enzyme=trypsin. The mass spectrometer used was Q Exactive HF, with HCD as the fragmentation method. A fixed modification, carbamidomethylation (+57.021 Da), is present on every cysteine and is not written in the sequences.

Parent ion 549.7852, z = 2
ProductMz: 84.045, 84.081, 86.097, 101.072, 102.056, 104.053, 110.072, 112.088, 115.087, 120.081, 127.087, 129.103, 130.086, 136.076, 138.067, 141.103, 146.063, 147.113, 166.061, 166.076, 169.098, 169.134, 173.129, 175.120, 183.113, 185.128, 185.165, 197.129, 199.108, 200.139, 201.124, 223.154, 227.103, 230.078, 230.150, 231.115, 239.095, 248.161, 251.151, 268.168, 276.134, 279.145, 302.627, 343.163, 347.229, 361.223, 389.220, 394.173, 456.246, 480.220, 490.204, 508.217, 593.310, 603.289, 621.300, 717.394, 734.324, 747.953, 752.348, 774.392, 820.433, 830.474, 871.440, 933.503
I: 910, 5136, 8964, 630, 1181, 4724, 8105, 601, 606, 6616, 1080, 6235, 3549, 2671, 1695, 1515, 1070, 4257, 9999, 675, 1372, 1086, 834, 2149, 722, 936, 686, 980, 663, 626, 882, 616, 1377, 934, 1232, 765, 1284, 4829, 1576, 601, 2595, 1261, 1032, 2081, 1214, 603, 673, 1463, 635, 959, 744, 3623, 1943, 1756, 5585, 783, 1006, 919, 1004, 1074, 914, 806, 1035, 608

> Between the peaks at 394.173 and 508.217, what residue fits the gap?
Difference 114.044, in line with asparagine (N) (residue mass 114.043).

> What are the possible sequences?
{"(fo)-HLDNLMVTK": 0.90}

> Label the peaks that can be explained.
84.081,imm(K-NH3)
86.097,imm(L/I)
104.053,imm(M)
110.072,imm(H)
129.103,y1-H2O+
130.086,y1-NH3+
138.067,a1+
147.113,y1+
166.061,b1+
173.129,int. VT-CO
183.113,int. VT-H2O
201.124,int. VT
230.078,int. DN
230.150,y2-H2O+
231.115,int. MV
248.161,y2+
251.151,a2+
279.145,b2+
343.163,int. LDN
347.229,y3+
394.173,b3+
456.246,int. LDNL
480.220,a4+
490.204,b4-H2O+
508.217,b4+
593.310,a5+
603.289,b5-H2O+
621.300,b5+
734.324,b6-H2O+
752.348,b6+
933.503,y8+